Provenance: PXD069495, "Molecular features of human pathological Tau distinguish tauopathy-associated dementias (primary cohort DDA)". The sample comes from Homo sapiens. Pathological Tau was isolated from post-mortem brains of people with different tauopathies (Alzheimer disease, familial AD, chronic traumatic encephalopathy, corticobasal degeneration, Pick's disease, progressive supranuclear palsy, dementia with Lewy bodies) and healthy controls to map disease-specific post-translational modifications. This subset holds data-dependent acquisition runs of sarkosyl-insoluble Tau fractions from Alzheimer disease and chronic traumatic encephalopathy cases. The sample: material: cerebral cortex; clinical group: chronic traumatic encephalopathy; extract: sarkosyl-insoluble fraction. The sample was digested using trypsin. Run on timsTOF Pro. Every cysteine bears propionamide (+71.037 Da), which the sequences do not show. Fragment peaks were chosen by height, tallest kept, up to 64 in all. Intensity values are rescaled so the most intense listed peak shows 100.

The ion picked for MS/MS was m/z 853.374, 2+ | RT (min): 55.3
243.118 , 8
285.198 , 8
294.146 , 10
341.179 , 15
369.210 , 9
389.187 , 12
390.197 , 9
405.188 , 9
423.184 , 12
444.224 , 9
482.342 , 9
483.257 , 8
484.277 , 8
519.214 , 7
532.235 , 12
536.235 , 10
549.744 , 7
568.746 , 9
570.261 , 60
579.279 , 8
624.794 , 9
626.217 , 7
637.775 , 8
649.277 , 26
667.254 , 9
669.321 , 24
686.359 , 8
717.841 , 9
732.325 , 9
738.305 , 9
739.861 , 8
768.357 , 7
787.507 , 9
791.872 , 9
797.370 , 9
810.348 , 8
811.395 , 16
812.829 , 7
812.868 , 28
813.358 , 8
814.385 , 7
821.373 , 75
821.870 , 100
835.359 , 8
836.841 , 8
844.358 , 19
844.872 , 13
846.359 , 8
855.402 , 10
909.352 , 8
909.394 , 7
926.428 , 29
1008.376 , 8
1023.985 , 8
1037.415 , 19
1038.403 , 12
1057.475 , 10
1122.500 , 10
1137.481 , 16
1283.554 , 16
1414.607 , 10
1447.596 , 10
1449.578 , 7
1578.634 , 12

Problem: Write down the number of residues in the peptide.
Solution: It has 13 residues.

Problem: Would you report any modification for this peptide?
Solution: Yes. To be listed: oxidation on M12.

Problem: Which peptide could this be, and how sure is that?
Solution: {"KMEMEMEQVFEM(+15.99)K": "very strong, 99%"}

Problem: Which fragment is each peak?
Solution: {"b2-NH3": 243.118, "y2": 294.146, "b3": 389.187, "y6-H2O²⁺": 390.197, "y3-H2O": 405.188, "y3": 423.184, "b8²⁺": 519.214, "b9²⁺": 568.746, "y4": 570.261, "b5": 649.277, "y5": 669.321, "precursor-CH4SO²⁺": 821.373, "precursor-CH4SO²⁺ 13C": 821.870, "precursor-H2O²⁺": 844.358, "precursor-NH3²⁺": 844.872, "b7": 909.352, "y7-NH3": 909.394, "y7": 926.428, "b8": 1037.415, "y8": 1057.475, "b10": 1283.554}

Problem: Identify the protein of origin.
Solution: Septin-7 (SEPTIN7, Q16181), residues 352 to 364.

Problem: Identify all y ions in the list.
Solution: y2, y3, y4, y5, y7 and y8.

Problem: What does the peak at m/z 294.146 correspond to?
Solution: The peak at m/z 294.146 comes from y2, that is, the last 2 residues (MK), charge 1+.

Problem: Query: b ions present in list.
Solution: b3, b5, b7, b8, b9 and b10.